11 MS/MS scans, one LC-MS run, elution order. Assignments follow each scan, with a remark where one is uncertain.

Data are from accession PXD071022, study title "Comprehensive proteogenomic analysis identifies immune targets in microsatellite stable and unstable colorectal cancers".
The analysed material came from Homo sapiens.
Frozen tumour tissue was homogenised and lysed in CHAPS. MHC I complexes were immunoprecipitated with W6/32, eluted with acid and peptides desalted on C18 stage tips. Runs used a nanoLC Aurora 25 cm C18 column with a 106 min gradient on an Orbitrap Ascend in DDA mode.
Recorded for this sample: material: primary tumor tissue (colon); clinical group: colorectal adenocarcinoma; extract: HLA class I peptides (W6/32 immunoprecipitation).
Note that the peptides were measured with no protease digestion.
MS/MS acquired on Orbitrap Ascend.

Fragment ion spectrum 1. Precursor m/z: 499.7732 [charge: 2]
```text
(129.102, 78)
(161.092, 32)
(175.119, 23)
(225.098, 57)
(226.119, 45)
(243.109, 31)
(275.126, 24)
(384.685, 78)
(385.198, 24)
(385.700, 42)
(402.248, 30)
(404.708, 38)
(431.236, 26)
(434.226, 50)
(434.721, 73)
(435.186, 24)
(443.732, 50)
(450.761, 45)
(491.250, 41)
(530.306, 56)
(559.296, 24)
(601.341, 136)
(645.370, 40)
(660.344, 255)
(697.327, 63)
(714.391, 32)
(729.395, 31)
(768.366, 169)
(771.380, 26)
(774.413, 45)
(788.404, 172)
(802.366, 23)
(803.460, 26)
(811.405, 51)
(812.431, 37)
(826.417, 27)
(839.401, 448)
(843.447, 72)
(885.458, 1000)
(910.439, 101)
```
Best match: IPQTQNRAA (prob. 0.99)
Mods: none | Bond coverage: 6 of 8 | Residues the ladder does not order: N6-R7
Annotation: 161.092 [y2] | 226.119 [int. PQ] | 243.109 [int. QN] | 385.700 [y7-H2O^2] | 431.236 [y4] | 434.226 [y8-H2O^2] | 434.721 [y8-NH3^2] | 559.296 [y5] | 660.344 [y6] | 771.380 [y7-NH3] | 788.404 [y7] | 885.458 [y8]
Probably mixed in: GVNQAQVQR (2+, m/z 500.27): 175.119 [y1] | 402.248 [y3] | 530.306 [y4] | 601.341 [y5] | 843.447 [y7]

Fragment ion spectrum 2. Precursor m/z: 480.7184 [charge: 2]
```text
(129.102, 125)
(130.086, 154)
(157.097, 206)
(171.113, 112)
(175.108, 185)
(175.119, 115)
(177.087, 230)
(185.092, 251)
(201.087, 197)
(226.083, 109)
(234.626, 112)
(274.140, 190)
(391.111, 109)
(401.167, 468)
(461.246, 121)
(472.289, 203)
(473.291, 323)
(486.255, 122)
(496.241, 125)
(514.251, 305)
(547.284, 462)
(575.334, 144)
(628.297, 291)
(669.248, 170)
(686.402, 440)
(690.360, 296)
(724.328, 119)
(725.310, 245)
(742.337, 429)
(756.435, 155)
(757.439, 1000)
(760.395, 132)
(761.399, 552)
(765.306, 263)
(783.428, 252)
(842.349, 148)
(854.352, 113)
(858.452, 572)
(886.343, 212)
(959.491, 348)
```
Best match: SPSEINNEA (prob. 0.90)
Mods: none | Bond coverage: 5 of 8 | Residues the ladder does not order: S1-P2, S3-E4, E8-A9
Annotation: 157.097 [a2] | 185.092 [b2] | 201.087 [y2-H2O] | 401.167 [b4] | 486.255 [a5] | 496.241 [b5-H2O] | 514.251 [b5] | 628.297 [b6] | 724.328 [b7-H2O] | 725.310 [b7-NH3] | 742.337 [b7] | 854.352 [b8-NH3]

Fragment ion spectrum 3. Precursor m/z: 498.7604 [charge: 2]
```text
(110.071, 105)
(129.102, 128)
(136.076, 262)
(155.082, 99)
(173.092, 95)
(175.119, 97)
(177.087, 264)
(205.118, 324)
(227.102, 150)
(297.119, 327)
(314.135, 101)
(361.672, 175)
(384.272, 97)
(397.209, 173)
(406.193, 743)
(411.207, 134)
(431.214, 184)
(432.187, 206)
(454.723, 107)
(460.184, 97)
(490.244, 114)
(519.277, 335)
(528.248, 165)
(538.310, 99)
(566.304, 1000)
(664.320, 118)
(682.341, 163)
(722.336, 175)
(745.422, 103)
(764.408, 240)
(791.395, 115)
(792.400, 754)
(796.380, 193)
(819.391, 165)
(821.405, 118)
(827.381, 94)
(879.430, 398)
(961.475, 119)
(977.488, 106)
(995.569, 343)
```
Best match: SPRPQPESV (prob. 0.70)
Annotation: 205.118 [y2] | 314.135 [int. PES] | 431.214 [y4] | 490.244 [p-NH3^2] | 538.310 [a5] | 566.304 [b5] | 764.408 [a7] | 792.400 [b7] | 879.430 [b8]

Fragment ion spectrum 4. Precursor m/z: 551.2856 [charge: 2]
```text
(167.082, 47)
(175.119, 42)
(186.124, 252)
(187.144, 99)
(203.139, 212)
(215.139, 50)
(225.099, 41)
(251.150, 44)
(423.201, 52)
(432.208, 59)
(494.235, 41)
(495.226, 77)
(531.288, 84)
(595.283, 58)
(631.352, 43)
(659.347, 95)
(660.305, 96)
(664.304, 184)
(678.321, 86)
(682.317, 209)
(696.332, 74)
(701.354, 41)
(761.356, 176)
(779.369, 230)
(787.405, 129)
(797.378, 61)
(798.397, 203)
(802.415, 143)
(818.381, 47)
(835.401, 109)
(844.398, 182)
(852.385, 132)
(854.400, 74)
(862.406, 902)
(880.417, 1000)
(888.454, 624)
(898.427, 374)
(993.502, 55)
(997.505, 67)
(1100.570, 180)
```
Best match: NVTQQINER (prob. 0.99)
Mods: none | Bond coverage: 5 of 8 | Residues the ladder does not order: N1-V2, I6-E8
Annotation: 175.119 [y1] | 186.124 [a2] | 531.288 [y4] | 659.347 [y5] | 787.405 [y6] | 888.454 [y7]

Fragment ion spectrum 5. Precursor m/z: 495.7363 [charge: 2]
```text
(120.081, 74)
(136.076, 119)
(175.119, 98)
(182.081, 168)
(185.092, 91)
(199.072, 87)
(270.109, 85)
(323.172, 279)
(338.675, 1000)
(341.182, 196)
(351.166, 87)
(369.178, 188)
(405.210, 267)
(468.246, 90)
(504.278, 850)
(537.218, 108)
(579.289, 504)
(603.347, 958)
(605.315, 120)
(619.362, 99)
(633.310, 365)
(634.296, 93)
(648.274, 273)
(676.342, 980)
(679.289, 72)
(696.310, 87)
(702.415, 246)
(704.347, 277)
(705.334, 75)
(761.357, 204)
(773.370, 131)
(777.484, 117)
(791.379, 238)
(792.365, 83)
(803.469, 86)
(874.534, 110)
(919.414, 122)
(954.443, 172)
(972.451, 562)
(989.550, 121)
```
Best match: not identified

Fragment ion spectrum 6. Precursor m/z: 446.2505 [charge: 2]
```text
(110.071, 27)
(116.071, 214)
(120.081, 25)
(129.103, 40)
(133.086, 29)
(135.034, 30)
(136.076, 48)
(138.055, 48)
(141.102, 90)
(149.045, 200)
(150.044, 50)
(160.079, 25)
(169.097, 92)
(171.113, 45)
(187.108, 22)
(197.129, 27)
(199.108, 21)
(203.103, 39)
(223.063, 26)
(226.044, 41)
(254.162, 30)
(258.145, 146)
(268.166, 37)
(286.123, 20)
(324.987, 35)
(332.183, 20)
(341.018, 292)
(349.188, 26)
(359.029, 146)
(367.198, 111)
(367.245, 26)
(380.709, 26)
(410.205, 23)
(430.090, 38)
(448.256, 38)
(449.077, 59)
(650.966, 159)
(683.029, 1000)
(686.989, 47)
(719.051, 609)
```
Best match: no peptide assigned

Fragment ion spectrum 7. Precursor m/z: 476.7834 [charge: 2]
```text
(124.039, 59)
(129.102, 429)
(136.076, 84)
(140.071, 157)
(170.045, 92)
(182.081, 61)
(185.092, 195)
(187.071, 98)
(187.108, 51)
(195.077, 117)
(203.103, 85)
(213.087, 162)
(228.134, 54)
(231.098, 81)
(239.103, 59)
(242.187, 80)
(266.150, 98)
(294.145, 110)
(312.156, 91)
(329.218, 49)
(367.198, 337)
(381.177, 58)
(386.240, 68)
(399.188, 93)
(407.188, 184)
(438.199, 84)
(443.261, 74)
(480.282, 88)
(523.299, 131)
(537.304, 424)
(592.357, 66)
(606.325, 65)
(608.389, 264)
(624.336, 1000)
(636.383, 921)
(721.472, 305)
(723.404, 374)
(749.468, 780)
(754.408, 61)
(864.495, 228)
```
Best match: APRPTIINA (prob. 0.75)
Annotation: 187.071 [y2-NH3] | 523.299 [b5] | 608.389 [a6] | 636.383 [b6] | 721.472 [a7] | 749.468 [b7] | 864.495 [y8-NH3]
Probably mixed in: ETVSGLKGY (2+, m/z 477.25): 182.081 [y1] | 231.098 [b2] | 239.103 [y2] | 367.198 [y3] | 480.282 [y4] | 537.304 [y5] | 624.336 [y6] | 723.404 [y7]

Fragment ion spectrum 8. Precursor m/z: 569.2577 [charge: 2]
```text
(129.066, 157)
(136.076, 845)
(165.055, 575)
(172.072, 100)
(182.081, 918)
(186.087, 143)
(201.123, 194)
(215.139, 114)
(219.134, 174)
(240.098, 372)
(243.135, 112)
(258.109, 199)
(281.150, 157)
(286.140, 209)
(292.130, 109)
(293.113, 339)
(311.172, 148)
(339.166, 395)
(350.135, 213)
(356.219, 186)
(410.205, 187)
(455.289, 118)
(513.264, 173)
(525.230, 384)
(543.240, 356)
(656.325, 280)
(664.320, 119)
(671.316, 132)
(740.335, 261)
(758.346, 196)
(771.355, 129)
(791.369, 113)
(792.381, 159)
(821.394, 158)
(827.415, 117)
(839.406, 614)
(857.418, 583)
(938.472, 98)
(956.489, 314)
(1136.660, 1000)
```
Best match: EQVADIDGQY (prob. 0.98)
Mods: none | Bond coverage: 5 of 9 | Residues the ladder does not order: E1-Q2, V3-D5, G8-Q9
Annotation: 136.076 [imm. Y] | 182.081 [y1] | 186.087 [int. GQ] | 240.098 [b2-H2O] | 258.109 [b2] | 286.140 [int. VAD] | 292.130 [y2-H2O] | 293.113 [y2-NH3] | 339.166 [b3-H2O] | 350.135 [y3-NH3] | 410.205 [b4-H2O] | 525.230 [b5-H2O] | 543.240 [b5] | 656.325 [b6] | 771.355 [b7]

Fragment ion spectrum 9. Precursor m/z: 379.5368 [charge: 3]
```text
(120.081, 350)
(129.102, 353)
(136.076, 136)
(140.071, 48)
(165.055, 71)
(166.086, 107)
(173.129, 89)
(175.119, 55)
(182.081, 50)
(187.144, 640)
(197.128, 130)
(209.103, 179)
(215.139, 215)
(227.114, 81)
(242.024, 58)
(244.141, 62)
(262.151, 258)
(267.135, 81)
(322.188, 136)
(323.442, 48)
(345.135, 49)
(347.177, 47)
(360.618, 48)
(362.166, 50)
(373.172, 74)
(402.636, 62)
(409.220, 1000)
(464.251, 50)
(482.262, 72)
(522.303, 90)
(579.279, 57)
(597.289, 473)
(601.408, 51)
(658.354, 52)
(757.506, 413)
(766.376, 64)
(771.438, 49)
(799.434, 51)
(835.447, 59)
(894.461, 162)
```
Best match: EIKEDLSRF (prob. 0.98)
Mods: none | Bond coverage: 6 of 8 | Residues the ladder does not order: E1-I2, E4-D5
Annotation: 120.081 [imm. F] | 166.086 [y1] | 215.139 [a2] | 244.141 [int. SR] | 322.188 [y2] | 373.172 [int. KED] | 409.220 [y3] | 482.262 [b4-H2O] | 522.303 [y4] | 597.289 [b5-H2O] | 766.376 [y6] | 894.461 [y7]

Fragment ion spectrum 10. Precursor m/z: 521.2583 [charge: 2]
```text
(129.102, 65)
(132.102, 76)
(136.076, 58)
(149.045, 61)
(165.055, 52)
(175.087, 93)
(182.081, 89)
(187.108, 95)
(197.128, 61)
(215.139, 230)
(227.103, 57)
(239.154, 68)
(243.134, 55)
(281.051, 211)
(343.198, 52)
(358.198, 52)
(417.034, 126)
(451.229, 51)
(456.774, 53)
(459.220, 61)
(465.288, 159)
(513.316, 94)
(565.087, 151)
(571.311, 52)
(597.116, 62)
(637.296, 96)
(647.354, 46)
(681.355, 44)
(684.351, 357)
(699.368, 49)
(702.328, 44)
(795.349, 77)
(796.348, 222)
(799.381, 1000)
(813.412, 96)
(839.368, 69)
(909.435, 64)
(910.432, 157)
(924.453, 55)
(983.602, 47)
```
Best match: not identified

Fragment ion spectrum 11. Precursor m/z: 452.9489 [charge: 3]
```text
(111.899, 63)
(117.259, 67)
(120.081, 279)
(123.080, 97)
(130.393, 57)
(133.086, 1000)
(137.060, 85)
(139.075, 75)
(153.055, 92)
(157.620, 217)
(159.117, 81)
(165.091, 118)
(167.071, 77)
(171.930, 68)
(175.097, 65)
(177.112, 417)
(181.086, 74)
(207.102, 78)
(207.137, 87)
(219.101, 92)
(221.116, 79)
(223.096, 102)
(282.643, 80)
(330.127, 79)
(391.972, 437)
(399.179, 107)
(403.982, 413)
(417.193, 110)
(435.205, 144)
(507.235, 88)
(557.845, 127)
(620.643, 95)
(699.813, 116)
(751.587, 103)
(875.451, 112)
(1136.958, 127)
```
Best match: unknown